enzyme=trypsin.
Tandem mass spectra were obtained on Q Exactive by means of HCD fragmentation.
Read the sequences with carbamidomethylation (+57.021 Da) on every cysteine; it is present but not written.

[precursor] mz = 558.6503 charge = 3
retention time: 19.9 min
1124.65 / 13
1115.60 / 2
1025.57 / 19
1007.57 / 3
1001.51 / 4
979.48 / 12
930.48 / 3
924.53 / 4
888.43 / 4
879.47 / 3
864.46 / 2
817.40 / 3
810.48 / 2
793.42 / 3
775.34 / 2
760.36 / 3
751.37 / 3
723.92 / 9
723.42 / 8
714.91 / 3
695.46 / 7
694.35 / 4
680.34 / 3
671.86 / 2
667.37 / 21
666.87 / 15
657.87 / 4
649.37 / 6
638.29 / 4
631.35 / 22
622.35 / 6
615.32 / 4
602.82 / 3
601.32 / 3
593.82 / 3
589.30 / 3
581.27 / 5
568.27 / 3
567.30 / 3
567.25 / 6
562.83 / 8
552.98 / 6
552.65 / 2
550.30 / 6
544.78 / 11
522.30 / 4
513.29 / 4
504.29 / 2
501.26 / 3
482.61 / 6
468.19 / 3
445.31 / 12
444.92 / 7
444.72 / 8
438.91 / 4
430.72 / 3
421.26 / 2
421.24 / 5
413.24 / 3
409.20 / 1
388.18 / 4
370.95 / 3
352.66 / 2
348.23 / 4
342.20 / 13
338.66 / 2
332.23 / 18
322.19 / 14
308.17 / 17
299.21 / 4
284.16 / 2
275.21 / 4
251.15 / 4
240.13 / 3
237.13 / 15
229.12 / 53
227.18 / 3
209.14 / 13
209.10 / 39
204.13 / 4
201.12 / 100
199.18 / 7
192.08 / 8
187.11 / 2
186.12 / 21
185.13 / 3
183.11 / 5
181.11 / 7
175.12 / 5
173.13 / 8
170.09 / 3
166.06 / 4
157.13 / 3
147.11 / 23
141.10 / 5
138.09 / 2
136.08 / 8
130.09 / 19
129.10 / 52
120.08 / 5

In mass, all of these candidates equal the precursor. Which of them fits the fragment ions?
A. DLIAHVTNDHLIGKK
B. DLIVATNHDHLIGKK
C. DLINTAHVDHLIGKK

Answer: A
The b and y ions that match come to 24 for A, 15 for B and 15 for C.

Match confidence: 99%
Identified fragments: {"a2": 201.12, "b2": 229.12, "y1-H2O": 129.10, "internal-AH": 209.10, "y1": 147.11, "y11++": 631.35, "internal-GK": 186.12, "y12++ 13C": 667.37, "y1-NH3": 130.09, "y9": 1025.57, "y3": 332.23, "internal-AHV": 308.17, "internal-HV": 237.13, "y12++": 666.87, "internal-IAH": 322.19, "y10": 1124.65, "internal-HV-CO": 209.14, "b3": 342.20, "y4": 445.31, "b9": 979.48, "y13++ 13C": 723.92, "y10++": 562.83, "y13++": 723.42, "internal-AH-CO": 181.11, "y12+++": 444.92, "y6": 695.46, "internal-LI-CO": 199.18, "b6": 649.37, "b5": 550.30, "y13+++": 482.61, "y11-H2O++": 622.35, "internal-HL": 251.15, "b11++": 615.32, "y6++": 348.23, "a5": 522.30, "y2": 275.21, "y12-H2O++": 657.87, "y9++": 513.29, "y8": 924.53, "internal-IGK": 299.21, "b4": 413.24, "internal-IA": 185.13, "internal-LI": 227.18, "y9-H2O": 1007.57, "internal-IA-CO": 157.13, "y13-NH3++": 714.91, "internal-TNDH": 468.19, "y7": 810.48, "y9-H2O++": 504.29, "b12++": 671.86, "b8": 864.46, "p-H2O+++": 552.65}